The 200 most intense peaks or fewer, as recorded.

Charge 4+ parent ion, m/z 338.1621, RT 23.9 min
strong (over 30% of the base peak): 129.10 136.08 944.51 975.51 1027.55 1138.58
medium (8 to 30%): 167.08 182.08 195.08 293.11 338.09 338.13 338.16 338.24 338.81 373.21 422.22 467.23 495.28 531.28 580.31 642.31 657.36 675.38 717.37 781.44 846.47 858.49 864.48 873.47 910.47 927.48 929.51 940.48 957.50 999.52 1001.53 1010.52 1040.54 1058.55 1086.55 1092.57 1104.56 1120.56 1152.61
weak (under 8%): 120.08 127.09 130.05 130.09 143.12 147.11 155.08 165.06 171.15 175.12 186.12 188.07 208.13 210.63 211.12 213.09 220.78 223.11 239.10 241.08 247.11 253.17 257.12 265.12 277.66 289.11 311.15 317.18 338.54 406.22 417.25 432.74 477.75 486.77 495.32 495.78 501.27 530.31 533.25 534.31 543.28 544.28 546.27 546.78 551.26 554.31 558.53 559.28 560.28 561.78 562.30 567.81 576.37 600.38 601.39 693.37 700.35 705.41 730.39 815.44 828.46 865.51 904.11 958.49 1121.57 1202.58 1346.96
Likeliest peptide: EEM[Oxidation]ARHLREY, probability 99%
Mods: oxidation on M3
Formula: C56H88N18O19S
Calculated monoisotopic mass: 1348.6194 Da
Matched intensity: 35%
Cleavages seen: 7 of 9
Observed mass: 1348.619 Da
Assigned peaks:
182.08 y1
467.23 y3
580.31 y4
717.37 y5
873.47 y6
944.51 y7
546.27 y8++
293.11 y2-H2O
562.30 y4-H2O
700.35 y5-NH3
927.48 y7-NH3
1027.55 y8-CH4SO
1202.58 y9-H2O
241.08 b2-H2O
975.51 b8-CH4SO
1104.56 b9-CH4SO
338.16 precursor++++
136.08 Imm-Y

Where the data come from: Source organism: Homo sapiens. The peptides went into the measurement without being digested by a protease. Acquisition was done on orbitrap.